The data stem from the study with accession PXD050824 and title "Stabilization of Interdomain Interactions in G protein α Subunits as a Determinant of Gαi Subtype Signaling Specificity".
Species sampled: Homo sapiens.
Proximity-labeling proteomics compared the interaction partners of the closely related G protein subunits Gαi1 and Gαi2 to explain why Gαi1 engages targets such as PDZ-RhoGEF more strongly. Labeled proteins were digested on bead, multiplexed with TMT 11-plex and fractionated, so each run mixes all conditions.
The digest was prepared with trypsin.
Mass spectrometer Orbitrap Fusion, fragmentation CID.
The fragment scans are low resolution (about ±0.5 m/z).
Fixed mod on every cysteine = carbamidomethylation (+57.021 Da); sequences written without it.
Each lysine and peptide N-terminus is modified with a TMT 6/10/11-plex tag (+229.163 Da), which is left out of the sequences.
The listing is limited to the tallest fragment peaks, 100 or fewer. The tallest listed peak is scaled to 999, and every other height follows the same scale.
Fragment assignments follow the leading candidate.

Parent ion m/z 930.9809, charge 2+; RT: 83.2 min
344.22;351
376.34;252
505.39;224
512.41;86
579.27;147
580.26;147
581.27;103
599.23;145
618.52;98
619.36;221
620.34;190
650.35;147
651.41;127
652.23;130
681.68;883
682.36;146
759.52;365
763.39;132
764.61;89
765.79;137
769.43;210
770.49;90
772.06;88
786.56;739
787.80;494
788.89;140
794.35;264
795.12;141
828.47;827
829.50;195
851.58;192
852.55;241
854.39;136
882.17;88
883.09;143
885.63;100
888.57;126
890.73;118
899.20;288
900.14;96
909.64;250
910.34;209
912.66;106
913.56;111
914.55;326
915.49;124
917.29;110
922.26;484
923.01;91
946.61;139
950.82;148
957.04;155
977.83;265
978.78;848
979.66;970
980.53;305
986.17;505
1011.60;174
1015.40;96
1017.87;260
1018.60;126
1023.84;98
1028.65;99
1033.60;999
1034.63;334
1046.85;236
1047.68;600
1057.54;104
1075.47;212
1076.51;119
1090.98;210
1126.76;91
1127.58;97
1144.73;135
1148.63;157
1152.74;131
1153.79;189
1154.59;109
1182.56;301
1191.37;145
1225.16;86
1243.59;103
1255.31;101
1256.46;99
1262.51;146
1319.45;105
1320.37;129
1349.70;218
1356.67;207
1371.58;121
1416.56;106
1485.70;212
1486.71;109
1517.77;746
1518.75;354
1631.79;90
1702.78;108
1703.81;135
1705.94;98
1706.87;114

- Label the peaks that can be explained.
  * 376.34 = y1
* 505.39 = y2
* 618.52 = y3
* 786.56 = y5
* 946.61 = y6
* 1033.60 = y7
* 1148.63 = y8
* 1349.70 = y10
* 1517.77 = y12
* 759.52 = y12^2
* 344.22 = b1
* 512.41 = b3
* 599.23 = b4
* 828.47 = b6
* 1075.47 = b8
* 1243.59 = b10
* 1356.67 = b11
* 1485.70 = b12
* 1057.54 = b8-18
* 922.26 = precursor-18^2
* 829.50 = b6 13C
* 1034.63 = y7 13C
* 1076.51 = b8 13C
* 1486.71 = b12 13C
* 1518.75 = y12 13C

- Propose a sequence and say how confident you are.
  NPASNDSCPALEK
Chance of being right: 99%